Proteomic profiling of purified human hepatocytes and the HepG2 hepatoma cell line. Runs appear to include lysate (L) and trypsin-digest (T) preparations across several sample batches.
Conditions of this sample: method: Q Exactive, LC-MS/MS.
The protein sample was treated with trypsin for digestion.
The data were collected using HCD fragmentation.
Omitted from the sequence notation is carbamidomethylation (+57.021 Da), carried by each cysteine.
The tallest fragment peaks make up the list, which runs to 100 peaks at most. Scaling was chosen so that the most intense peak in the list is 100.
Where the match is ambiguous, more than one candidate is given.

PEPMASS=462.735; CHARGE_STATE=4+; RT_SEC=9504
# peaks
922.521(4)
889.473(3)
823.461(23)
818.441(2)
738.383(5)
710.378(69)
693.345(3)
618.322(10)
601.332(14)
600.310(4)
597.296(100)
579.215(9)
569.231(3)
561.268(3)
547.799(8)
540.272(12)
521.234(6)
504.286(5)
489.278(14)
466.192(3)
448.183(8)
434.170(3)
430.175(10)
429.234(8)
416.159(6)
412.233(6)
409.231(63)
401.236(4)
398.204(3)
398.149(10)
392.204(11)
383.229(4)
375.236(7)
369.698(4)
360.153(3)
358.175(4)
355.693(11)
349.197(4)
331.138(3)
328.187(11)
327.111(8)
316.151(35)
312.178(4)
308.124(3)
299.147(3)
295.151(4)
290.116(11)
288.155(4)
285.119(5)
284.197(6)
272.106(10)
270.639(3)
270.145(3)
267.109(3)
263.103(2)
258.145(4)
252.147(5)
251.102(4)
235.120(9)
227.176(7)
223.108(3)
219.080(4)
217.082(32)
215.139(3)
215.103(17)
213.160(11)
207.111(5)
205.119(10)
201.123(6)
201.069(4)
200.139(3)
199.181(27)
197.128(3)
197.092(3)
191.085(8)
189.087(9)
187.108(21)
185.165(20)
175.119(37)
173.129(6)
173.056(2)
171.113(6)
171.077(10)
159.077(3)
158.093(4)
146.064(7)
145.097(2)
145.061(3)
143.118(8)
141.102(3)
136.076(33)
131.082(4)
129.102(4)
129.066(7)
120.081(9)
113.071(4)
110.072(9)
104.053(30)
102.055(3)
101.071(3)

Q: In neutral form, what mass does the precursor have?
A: Take the m/z, subtract 1.00728, multiply what remains by 4, and you get 1846.911 Da.

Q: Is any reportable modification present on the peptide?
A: None.

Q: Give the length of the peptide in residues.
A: Peptide length = 17 residues.

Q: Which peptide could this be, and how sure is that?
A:
1. MSAYSGITDVIIGMPHR | firm, 99%

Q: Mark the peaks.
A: imm. M = 104.053, imm. H = 110.072, internal SA-28 = 131.082, imm. Y = 136.076, internal GI-28 = 143.118, internal SG = 145.061, y1-17 = 158.093, internal SA = 159.077, internal GI = 171.113, y1 = 175.119, internal VI-28 = 185.165, internal DV-28 = 187.108, internal TD-28 = 189.087, a2 = 191.085, internal IT-18 = 197.128, internal II-28 = 199.181, b2-18 = 201.069, y3^2 = 205.119, internal VI = 213.160, internal DV = 215.103, internal IT = 215.139, internal TD = 217.082, b2 = 219.080, internal YS-28 = 223.108, internal II = 227.176, internal PH = 235.120, internal YS = 251.102, internal SGI = 258.145, y4^2 = 270.639, b3-18 = 272.106, internal IIG = 284.197, b3 = 290.116, y2-17 = 295.151, y5^2 = 299.147, internal YSG = 308.124, y2 = 312.178, internal TDV = 316.151, internal DVI = 328.187, y6^2 = 355.693, y3-17 = 392.204, y3 = 409.231, y7^2 = 412.233, internal ITDV = 429.234, y4 = 540.272, y5 = 597.296, y6-17 = 693.345, y6 = 710.378, y7 = 823.461, y8 = 922.521

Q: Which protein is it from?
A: 2-oxoadipate dehydrogenase complex component E1 (DHTKD1, Q96HY7), residues 208 to 224.

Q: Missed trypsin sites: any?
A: Missed sites: 0.